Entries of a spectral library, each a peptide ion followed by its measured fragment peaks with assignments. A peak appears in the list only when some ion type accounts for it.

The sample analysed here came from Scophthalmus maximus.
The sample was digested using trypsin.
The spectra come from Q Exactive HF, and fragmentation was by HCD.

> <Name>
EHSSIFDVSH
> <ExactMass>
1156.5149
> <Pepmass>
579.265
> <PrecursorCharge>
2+
M/Z|INTENSITY [%]|label
110.0711|68|imm H
120.0806|42|imm F
156.0768|100|y1
173.1286|26|int SI-CO
201.1238|15|int SI
225.0985|25|y2-H2O
239.1136|11|a2
243.1091|59|y2
249.0981|56|b2-H2O
267.1087|68|b2
336.1318|15|b3-H2O
342.1787|11|y3
354.1416|14|b3
423.1620|10|b4-H2O
457.2036|11|y4
505.7339|11|y9-H2O^2
514.7435|19|y9^2
604.2766|23|y5
798.3362|14|b7-H2O
804.3918|20|y7
816.3528|13|b7
873.4009|12|y8-H2O
891.4194|50|y8
984.4331|11|b9-H2O
//
Probability correct: 0.99

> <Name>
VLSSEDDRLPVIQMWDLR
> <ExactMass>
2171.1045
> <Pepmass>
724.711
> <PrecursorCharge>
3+
M/Z|INTENSITY [%]|label
175.1201|6|y1
185.1648|56|a2
201.1237|6|int LS
213.1594|25|b2
288.2033|25|y2
713.9110|6|y11^2
720.3506|7|y5
771.4164|7|y12^2
771.9147|9|y12^2+i
828.9244|6|y13^2
829.4226|7|y13^2+i
848.4124|14|y6
893.4660|8|y14^2
936.9673|11|y15^2
961.4834|10|y7
971.9739|7|y16-NH3^2
980.4825|100|y16^2
1037.0277|10|y17^2
1037.5306|16|y17^2+i
1211.6285|9|b11
//
Probability correct: 0.99

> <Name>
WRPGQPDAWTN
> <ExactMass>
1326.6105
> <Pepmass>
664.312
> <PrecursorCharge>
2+
M/Z|INTENSITY [%]|label
133.0608|76|y1
159.0917|84|imm W
213.0871|8|int PD
216.0975|10|y2-H2O
217.0818|30|y2-NH3
234.1085|94|y2
283.1397|15|int PGQ
284.1228|15|int PDA
288.1339|15|int WT
326.1613|49|b2-NH3
343.1879|52|b2
403.1615|7|y3-NH3
420.1877|9|y3
454.7217|20|b8^2
470.2027|8|int PDAW
495.2221|6|int PGQPD
547.7660|29|b9^2
566.2601|5|int PGQPDA
597.3255|12|a5
598.2845|30|b10^2
625.3209|72|b5
655.3018|13|parent-H2O^2
703.3039|20|y6
837.4006|52|b7
880.4460|15|a8
908.4383|100|b8
967.4201|8|y9-H2O
968.4079|8|y9-NH3
985.4407|22|y9
1066.5189|57|a9
1094.5172|95|b9
1167.5769|6|a10
1177.5613|12|b10-H2O
1178.5490|9|b10-NH3
1195.5667|16|b10
//
Probability correct: 0.99

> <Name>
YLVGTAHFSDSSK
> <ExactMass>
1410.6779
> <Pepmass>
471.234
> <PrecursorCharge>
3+
M/Z|INTENSITY [%]|label
110.0713|22|imm H
120.0806|14|imm F
129.1022|34|y1-H2O
130.0862|13|y1-NH3
136.0757|100|imm Y
147.1130|28|y1
234.1446|4|y2
249.1597|50|a2
258.1443|5|int VGT
277.1561|13|b2
321.1768|9|y3
404.1861|7|y7^2
439.7062|5|y8^2
516.2908|5|b5-H2O
518.7363|27|y10^2
523.2396|6|y5
568.2726|37|y11^2
624.8133|6|y12^2
670.3066|18|y6
807.3646|12|y7
878.4049|6|y8
1036.4675|7|y10
//
Probability correct: 0.99

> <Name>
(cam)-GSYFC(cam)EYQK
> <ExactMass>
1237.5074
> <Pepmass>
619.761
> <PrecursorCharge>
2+
M/Z|INTENSITY [%]|label
120.0806|15|imm F
129.1023|19|y1-H2O
130.0863|11|y1-NH3
136.0757|97|imm Y
147.1128|23|y1
174.0872|14|a2
184.0714|31|b2-H2O
202.0823|44|b2
223.1081|19|int SY-CO
251.1031|6|int SY
257.1619|5|y2-H2O
258.1443|15|y2-NH3
275.1708|12|y2
290.0812|8|int C(cam)E
292.1294|7|int YQ
308.1068|6|int FC(cam)
347.1341|18|b3-H2O
365.1462|6|b3
437.1495|10|int FC(cam)E
437.6924|4|y6^2
438.2373|20|y3
453.1472|5|int C(cam)EY
471.1712|4|int YFC(cam)
519.2285|6|y7^2
550.2476|4|y4-NH3
567.2759|18|y4
600.2158|10|int YFC(cam)E
710.2802|7|y5-NH3
727.3077|64|y5
857.3455|4|y6-NH3
874.3763|100|y6
1037.4404|71|y7
1124.4655|6|y8
//
Probability correct: 0.90